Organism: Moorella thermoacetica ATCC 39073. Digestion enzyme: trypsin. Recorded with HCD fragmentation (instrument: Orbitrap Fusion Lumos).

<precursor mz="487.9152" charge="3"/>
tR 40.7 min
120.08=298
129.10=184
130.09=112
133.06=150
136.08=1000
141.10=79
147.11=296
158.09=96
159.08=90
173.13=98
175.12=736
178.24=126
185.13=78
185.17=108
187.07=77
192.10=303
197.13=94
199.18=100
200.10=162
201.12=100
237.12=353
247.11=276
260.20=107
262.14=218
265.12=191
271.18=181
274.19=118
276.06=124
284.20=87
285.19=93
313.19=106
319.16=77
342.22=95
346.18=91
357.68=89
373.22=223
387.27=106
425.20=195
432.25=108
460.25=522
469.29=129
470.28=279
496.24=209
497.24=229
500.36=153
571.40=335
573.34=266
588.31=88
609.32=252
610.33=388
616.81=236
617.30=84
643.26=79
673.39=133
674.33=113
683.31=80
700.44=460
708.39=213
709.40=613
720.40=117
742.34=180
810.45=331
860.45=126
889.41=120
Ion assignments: [(175.12, "y1 +R"), (373.22, "y3 +PT"), (460.25, "y4 +S"), (573.34, "y5 +L"), (720.40, "y6 +F"), (265.12, "b4 2+"), (643.26, "b6 +GG"), (742.34, "b7 +V"), (889.41, "b8 +F"), (158.09, "y1-NH3"), (120.08, "immonium F")]
Likeliest peptide: LMHM[Oxidation]GGVFLSPTR [70%]; or LM[Oxidation]HMGGVFLSPTR [25%]
The fragments leave the site open.
Precursor neutral mass: 1460.724 Da
Looks chimeric with: YTVLAYDK, charge 2, m/z 486.76; its peaks: y1 147.11, y2 262.14, y3 425.20, y4 496.24, y5 609.32, y6 708.39